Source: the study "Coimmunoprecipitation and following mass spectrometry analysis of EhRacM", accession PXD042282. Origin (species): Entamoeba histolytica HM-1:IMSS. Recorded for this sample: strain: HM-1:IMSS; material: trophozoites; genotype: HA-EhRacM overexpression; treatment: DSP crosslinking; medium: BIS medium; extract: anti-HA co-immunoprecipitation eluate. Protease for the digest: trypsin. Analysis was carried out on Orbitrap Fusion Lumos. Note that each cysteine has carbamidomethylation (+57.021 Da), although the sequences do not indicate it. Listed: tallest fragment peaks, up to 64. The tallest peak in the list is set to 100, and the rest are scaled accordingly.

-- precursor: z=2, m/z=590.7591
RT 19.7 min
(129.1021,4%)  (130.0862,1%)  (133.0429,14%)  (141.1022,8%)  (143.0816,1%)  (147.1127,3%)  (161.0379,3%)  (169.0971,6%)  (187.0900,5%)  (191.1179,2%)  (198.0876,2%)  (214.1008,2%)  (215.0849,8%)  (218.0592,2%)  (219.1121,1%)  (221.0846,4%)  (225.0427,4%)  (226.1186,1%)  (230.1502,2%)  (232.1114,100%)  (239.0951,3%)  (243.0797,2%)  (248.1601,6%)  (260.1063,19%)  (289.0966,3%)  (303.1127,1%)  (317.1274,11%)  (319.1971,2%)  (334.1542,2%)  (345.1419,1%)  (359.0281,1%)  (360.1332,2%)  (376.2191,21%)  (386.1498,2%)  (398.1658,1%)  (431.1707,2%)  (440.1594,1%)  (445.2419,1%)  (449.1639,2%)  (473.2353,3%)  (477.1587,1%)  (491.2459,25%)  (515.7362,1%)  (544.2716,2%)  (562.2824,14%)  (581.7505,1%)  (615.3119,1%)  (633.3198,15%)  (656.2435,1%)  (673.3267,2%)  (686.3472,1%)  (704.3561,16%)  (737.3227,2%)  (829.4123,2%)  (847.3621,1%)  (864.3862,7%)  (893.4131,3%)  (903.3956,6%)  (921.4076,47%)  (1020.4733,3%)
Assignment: CVGCAAAN[+0.9840]GATK
Match confidence: very high
PTMs: deamidation on N8
Calculated mass: 1179.5012 Da
Precursor mass error: +2.0 ppm
Share of listed intensity explained: 83%
Source protein: Nitrogen fixation protein NifU (EHI_049620, A0A8U0WQ51)
Species: Entamoeba histolytica
Precursor neutral mass: 1179.504 Da
Residues whose order the peaks leave open: none
Fragment assignments: 129.1021 y1-H2O; 130.0862 y1-NH3; 133.0429 a1; 143.0816 AA internal; 147.1127 y1; 218.0592 GC internal; 230.1502 y2-H2O; 232.1114 a2; 248.1601 y2; 260.1063 b2; 289.0966 GCA internal; 303.1127 CAA internal; 317.1274 b3; 319.1971 y3; 345.1419 N[+0.9840]GAT internal; 360.1332 GCAA internal; 376.2191 y4; 449.1639 a4; 473.2353 y5-H2O; 477.1587 b4; 491.2459 y5; 544.2716 y6-H2O; 562.2824 y6; 581.7505 precursor-H2O^2; 615.3119 y7-H2O; 633.3198 y7; 686.3472 y8-H2O; 704.3561 y8; 847.3621 y9-NH3; 864.3862 y9; 903.3956 y10-H2O; 921.4076 y10; 1020.4733 y11